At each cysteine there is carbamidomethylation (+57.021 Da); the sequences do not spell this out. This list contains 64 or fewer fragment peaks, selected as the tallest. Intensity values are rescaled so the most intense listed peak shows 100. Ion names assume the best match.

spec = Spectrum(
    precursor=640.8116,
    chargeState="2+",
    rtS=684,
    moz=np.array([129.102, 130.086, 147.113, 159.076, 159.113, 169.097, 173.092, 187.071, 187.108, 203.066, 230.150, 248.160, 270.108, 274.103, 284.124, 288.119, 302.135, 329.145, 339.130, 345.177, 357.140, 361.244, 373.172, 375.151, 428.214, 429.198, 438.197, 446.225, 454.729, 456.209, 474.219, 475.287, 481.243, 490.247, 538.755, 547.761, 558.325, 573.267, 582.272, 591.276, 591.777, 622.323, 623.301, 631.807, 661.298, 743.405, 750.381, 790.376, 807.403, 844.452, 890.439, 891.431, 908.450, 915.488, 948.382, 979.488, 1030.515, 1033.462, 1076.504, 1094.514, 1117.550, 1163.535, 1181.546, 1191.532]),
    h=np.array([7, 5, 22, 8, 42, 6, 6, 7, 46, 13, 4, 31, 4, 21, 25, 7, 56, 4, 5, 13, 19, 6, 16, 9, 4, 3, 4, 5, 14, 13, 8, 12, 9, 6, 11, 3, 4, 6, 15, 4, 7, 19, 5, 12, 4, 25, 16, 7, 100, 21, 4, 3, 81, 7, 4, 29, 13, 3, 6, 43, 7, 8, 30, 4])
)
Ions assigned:
147.113 y1
248.160 y2
361.244 y3
475.287 y4
622.323 y5
750.381 y6
807.403 y7
908.450 y8
454.729 y8²⁺
979.488 y9
490.247 y9²⁺
1094.514 y10
547.761 y10²⁺
1181.546 y11
591.276 y11²⁺
187.108 b2
302.135 b3
373.172 b4
474.219 b5
1033.462 b10
129.102 y1-H2O
130.086 y1-NH3
230.150 y2-H2O
558.325 y5-CH4SO
743.405 y7-CH4SO
790.376 y7-NH3
844.452 y8-CH4SO
890.439 y8-H2O
891.431 y8-NH3
915.488 y9-CH4SO
481.243 y9-H2O²⁺
1030.515 y10-CH4SO
1076.504 y10-H2O
538.755 y10-H2O²⁺
1117.550 y11-CH4SO
1163.535 y11-H2O
582.272 y11-H2O²⁺
169.097 b2-H2O
284.124 b3-H2O
456.209 b5-H2O
159.113 a2
345.177 a4
446.225 a5
631.807 precursor-H2O²⁺
159.076 TG internal
173.092 AT internal
187.071 DA internal
203.066 SD internal
270.108 DAT-H2O internal
274.103 SDA internal
288.119 DAT internal
375.151 SDAT internal
Best hit: VSDATGQM[Oxidation]NLTK (very high)
Modified residues: oxidation on M8
Molecular formula: C51H89N15O21S
Theoretical neutral mass: 1279.6078 Da
Error: +0.6 ppm
Bond coverage: 11 of 11
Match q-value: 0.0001
Source protein: Macrophage-capping protein (CAPG, P40121)
Position in protein: 254-265
Taxon: Homo sapiens

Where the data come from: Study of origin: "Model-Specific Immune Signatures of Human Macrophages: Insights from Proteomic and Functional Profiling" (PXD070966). The origin of the sample is Homo sapiens. Experimental condition: material: PBMC-derived macrophages; treatment: IFN-gamma; dose: 10 ng/mL; time: 48 h; medium: RPMI-1640 with 5% human serum and M-CSF. Digestion of the proteins employed trypsin. Mass spectrometer: Orbitrap Exploris 480. Fragmentation method: HCD.